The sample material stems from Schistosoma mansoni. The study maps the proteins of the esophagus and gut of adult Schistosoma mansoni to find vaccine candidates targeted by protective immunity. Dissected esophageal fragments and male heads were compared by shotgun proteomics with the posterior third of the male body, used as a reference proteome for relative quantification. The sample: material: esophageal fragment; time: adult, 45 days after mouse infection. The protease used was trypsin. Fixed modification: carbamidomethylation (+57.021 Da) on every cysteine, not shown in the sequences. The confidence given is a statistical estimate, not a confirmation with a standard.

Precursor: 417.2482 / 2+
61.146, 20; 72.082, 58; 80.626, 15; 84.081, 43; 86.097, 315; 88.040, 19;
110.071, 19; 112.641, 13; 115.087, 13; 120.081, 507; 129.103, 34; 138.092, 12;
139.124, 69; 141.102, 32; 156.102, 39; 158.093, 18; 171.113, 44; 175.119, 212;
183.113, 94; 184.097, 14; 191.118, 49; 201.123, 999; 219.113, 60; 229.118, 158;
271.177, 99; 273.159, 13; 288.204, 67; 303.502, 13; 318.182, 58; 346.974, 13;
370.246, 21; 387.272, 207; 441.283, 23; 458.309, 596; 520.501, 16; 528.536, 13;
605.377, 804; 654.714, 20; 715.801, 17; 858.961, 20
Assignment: DLFAVLR (very strong, 99%)
Mods: none; Monoisotopic mass: 832.4807 Da; Explained intensity: 89%; Order taken from the database: D1-L2
Peak annotations:
61.146, 20 = unknown; 72.082, 58 = imm(V); 80.626, 15 = unknown; 84.081, 43 = unknown; 86.097, 315 = imm(L/I); 88.040, 19 = a1;
110.071, 19 = unknown; 112.641, 13 = unknown; 115.087, 13 = unknown; 120.081, 507 = imm(F); 129.103, 34 = unknown; 138.092, 12 = unknown;
139.124, 69 = unknown; 141.102, 32 = unknown; 156.102, 39 = unknown; 158.093, 18 = y1-NH3; 171.113, 44 = internal AV; 175.119, 212 = y1;
183.113, 94 = unknown; 184.097, 14 = unknown; 191.118, 49 = internal FA-CO; 201.123, 999 = a2; 219.113, 60 = internal FA; 229.118, 158 = b2;
271.177, 99 = y2-NH3; 273.159, 13 = unknown; 288.204, 67 = y2; 303.502, 13 = unknown; 318.182, 58 = internal FAV; 346.974, 13 = unknown;
370.246, 21 = y3-NH3; 387.272, 207 = y3; 441.283, 23 = y4-NH3; 458.309, 596 = y4; 520.501, 16 = unknown; 528.536, 13 = unknown;
605.377, 804 = y5; 654.714, 20 = unknown; 715.801, 17 = unknown; 858.961, 20 = unknown